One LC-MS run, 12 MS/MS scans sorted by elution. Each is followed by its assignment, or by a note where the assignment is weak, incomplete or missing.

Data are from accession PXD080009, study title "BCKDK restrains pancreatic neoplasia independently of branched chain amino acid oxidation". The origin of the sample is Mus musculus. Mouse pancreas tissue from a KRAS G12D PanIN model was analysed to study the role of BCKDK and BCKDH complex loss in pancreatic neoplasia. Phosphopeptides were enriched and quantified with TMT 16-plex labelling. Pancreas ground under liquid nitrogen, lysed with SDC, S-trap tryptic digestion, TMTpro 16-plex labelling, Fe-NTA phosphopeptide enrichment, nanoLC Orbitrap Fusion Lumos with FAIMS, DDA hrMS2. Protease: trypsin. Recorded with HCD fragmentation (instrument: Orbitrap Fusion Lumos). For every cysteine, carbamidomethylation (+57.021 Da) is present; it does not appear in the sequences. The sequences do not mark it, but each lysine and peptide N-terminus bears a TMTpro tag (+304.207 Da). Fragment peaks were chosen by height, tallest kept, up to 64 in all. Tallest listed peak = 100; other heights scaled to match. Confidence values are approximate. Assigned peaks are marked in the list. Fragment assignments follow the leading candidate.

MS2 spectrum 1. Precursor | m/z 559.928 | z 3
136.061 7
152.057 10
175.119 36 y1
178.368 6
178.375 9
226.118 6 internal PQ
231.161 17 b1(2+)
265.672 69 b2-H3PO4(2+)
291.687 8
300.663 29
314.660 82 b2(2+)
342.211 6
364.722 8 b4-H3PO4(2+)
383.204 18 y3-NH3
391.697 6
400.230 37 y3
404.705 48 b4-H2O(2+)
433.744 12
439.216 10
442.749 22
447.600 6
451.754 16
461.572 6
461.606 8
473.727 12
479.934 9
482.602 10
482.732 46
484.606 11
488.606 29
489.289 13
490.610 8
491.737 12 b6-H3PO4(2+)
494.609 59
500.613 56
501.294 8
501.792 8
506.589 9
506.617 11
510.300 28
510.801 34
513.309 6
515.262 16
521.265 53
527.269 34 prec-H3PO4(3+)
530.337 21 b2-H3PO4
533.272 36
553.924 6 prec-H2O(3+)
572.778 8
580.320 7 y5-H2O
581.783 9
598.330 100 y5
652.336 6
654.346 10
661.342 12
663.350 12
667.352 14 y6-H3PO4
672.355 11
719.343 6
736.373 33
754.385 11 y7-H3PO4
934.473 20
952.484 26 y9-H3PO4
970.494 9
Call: RS(ph)PTSS(ph)PTPQR
Match probability: 0.95
Not ruled out: none
Intensity explained: 42% | Cleavages seen: 5 of 10

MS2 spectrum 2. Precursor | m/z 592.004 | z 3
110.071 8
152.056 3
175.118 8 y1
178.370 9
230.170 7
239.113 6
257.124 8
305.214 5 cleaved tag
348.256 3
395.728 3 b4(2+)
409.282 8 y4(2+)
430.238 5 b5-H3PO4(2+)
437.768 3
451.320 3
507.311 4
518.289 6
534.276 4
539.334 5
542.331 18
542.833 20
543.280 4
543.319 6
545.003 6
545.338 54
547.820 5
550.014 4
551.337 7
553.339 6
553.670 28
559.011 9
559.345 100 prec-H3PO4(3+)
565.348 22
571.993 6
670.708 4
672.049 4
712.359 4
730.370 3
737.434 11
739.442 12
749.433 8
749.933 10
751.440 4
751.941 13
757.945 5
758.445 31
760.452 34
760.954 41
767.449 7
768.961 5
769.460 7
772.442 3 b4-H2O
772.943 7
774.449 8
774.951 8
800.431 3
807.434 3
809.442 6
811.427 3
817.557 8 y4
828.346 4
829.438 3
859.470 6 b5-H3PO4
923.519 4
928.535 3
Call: NQSRS(ph)PIKR
Match probability: 0.85
Not ruled out: none
Intensity explained: 22% | Cleavages seen: 3 of 8

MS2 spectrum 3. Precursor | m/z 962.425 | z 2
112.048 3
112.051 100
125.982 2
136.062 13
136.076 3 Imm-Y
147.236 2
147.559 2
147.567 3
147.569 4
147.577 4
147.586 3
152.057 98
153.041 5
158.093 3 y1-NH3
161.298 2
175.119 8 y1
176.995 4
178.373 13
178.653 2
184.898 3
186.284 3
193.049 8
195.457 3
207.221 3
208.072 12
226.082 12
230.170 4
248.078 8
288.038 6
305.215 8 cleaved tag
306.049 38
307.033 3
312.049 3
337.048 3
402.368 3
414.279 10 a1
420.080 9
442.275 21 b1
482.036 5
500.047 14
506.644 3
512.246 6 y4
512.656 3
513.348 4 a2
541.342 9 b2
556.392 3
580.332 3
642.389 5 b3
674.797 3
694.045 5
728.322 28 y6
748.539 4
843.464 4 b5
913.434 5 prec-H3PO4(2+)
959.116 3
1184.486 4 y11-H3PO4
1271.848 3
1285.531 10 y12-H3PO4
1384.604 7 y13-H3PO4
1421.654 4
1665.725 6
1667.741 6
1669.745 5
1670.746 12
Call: HVTSNAS(ph)DSESSYR
Match probability: 0.90
Not ruled out: HVTS(ph)NASDSESSYR (0.10)
Intensity explained: 22% | Cleavages seen: 7 of 13

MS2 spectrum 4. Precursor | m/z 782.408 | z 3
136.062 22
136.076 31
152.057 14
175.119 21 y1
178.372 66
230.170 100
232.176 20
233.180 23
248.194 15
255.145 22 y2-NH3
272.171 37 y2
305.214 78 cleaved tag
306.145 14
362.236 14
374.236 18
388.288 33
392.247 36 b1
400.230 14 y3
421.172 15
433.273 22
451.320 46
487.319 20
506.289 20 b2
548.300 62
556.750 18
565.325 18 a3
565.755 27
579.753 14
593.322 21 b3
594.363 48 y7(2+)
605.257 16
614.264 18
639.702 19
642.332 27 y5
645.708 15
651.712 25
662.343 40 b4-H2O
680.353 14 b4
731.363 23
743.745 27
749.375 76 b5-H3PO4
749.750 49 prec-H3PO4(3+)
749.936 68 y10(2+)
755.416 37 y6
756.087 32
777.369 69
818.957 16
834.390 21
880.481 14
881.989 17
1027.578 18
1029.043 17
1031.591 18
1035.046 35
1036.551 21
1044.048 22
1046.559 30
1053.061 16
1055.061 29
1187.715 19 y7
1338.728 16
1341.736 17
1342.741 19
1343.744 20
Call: SNSSS(ph)PVDKLNQQPR
Match probability: 0.98
Not ruled out: none
Intensity explained: 35% | Cleavages seen: 11 of 14

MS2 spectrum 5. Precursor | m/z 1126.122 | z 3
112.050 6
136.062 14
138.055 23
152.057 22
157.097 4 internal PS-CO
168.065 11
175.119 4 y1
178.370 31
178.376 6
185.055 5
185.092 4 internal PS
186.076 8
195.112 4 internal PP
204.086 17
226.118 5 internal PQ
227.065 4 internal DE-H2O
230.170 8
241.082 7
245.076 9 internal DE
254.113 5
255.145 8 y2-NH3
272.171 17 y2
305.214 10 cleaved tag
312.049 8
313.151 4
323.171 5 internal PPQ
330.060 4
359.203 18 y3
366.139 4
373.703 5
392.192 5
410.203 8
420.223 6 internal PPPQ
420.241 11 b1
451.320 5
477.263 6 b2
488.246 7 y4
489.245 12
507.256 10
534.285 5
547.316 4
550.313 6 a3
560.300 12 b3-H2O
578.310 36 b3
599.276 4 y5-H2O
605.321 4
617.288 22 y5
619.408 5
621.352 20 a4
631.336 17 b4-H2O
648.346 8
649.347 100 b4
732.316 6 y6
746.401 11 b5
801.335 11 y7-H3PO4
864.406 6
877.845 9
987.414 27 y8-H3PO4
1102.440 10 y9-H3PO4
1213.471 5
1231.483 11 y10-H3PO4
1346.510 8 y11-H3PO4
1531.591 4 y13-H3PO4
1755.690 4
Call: DGTAPPPQS(ph)PSSPGSGQDEDWS(ph)DEESPR
Match probability: 0.75
Not ruled out: DGTAPPPQSPSS(ph)PGSGQDEDWS(ph)DEESPR (0.15)

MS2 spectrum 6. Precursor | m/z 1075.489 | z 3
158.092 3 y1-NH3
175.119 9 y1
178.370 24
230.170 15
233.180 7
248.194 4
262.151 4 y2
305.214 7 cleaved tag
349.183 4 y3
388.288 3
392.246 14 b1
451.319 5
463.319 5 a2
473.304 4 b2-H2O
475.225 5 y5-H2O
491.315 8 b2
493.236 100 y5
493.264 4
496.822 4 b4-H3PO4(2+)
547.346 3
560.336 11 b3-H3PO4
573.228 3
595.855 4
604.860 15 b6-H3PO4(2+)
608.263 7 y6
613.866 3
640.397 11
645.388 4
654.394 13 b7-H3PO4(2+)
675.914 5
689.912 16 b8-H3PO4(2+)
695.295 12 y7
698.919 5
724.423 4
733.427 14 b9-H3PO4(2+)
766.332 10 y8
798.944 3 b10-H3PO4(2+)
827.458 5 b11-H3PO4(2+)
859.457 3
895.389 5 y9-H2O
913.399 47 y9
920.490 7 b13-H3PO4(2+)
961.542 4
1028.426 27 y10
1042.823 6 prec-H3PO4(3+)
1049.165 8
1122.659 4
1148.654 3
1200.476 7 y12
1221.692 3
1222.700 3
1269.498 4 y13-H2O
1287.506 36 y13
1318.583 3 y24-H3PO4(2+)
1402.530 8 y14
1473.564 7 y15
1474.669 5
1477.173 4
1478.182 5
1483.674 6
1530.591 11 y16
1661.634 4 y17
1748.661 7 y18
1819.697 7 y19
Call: SVS(ph)KESVASMGADSGDDFASDGSSSR
Match probability: 0.95
Not ruled out: none
Intensity explained: 75% | Cleavages seen: 19 of 25

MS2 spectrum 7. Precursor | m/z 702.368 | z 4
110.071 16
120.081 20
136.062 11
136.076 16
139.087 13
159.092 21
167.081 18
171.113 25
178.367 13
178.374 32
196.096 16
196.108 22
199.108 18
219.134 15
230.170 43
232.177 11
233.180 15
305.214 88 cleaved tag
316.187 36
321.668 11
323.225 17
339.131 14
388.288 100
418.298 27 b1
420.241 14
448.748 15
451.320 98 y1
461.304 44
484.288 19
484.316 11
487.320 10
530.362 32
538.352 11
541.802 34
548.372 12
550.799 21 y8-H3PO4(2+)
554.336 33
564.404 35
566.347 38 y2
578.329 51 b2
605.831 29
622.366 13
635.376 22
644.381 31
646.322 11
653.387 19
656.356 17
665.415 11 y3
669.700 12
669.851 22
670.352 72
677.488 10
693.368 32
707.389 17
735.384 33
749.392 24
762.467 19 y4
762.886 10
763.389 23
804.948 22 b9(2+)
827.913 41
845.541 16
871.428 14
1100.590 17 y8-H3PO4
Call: LCPADDSIKPGDS(ph)PVDK
Match probability: 0.90
Not ruled out: none
Intensity explained: 24% | Cleavages seen: 7 of 16

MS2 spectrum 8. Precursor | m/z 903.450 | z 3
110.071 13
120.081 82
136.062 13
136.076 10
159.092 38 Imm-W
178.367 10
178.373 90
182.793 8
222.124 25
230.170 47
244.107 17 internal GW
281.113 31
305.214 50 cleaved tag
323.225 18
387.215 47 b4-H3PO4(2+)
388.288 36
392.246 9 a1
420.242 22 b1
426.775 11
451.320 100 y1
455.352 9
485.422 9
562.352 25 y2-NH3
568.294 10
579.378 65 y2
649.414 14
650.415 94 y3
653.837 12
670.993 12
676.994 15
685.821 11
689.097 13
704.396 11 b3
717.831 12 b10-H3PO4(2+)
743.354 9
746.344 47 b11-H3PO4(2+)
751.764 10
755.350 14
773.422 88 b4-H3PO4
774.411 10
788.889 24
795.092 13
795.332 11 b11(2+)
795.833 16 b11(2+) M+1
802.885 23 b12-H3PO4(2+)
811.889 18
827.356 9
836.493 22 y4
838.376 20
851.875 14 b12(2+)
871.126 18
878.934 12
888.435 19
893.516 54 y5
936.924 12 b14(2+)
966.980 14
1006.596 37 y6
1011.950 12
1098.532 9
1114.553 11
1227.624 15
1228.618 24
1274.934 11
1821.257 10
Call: DRQS(ph)PSTCSEGLLGWAQK
Match probability: 0.95
Not ruled out: none
Intensity explained: 51% | Cleavages seen: 9 of 17

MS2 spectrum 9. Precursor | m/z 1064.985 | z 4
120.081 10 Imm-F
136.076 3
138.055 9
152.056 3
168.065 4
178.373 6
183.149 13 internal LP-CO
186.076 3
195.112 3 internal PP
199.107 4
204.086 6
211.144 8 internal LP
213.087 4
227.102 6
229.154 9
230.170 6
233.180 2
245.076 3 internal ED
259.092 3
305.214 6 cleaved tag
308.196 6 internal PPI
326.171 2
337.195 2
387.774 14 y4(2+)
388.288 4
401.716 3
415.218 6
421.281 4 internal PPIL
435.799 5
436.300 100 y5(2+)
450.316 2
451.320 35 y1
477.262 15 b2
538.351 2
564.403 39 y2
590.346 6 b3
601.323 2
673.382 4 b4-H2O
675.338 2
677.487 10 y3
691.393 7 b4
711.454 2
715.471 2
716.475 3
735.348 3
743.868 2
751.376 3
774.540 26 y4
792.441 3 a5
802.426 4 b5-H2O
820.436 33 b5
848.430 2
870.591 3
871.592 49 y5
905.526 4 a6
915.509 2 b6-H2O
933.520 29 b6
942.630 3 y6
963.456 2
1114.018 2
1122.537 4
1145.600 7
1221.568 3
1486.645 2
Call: GDLTELPNGLGETRGS(ph)EDDT(ph)DDDGEDFAPPILK
Match probability: 0.35
Not ruled out: GDLTELPNGLGET(ph)RGS(ph)EDDTDDDGEDFAPPILK (0.35); GDLTELPNGLGET(ph)RGSEDDT(ph)DDDGEDFAPPILK (0.20)

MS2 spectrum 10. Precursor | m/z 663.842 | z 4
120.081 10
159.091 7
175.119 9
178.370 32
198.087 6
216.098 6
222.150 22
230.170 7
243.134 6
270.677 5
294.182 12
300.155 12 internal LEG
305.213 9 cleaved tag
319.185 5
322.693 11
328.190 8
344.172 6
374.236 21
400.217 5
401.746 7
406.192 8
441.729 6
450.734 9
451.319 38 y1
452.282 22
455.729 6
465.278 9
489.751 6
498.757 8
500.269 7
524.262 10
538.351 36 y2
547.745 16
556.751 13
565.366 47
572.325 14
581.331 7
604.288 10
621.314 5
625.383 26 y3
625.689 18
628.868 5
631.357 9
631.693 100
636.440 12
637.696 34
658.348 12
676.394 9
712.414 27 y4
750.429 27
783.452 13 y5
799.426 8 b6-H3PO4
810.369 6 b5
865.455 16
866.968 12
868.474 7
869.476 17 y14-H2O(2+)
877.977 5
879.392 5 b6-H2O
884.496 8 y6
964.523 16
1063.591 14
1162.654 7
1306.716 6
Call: S(ph)PPSGSQSLLEGIMTASSSK
Match probability: 0.85
Not ruled out: none
Intensity explained: 23% | Cleavages seen: 7 of 19

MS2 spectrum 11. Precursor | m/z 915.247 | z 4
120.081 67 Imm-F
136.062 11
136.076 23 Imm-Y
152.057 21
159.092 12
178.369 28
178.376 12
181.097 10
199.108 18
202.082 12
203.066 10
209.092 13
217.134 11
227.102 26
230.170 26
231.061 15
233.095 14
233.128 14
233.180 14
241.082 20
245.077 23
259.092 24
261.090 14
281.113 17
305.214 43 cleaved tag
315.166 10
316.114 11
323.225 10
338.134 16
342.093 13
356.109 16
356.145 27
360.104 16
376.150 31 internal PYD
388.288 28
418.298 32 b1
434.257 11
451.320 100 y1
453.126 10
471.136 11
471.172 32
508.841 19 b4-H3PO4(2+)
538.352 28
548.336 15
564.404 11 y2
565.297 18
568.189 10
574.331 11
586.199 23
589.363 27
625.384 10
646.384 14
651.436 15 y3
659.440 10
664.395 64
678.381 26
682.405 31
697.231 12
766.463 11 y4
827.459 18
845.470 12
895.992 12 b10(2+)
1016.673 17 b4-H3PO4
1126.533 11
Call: LPKS(ph)PPYTAFLGNLPYDVTEDSIK
Match probability: 0.85
Not ruled out: none
Intensity explained: 29% | Cleavages seen: 6 of 23

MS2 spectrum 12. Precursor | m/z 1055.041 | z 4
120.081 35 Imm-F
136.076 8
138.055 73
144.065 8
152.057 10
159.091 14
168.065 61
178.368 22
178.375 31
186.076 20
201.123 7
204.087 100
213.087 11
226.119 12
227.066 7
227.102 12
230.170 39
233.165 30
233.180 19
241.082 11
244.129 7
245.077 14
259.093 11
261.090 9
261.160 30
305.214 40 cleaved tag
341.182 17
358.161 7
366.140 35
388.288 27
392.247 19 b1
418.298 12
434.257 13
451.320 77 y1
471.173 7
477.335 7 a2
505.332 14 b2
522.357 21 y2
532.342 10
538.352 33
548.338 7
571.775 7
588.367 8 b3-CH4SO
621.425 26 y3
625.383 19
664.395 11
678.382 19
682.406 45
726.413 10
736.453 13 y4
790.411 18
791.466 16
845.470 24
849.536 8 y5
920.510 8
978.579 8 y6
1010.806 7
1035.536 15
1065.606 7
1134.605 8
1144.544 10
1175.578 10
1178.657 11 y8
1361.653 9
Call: SLM(ox)S(ph)S(ph)PEDLTKDFEELKAEEIDVAK
Match probability: 0.75
Not ruled out: SLM(ox)SS(ph)PEDLT(ph)KDFEELKAEEIDVAK (0.10)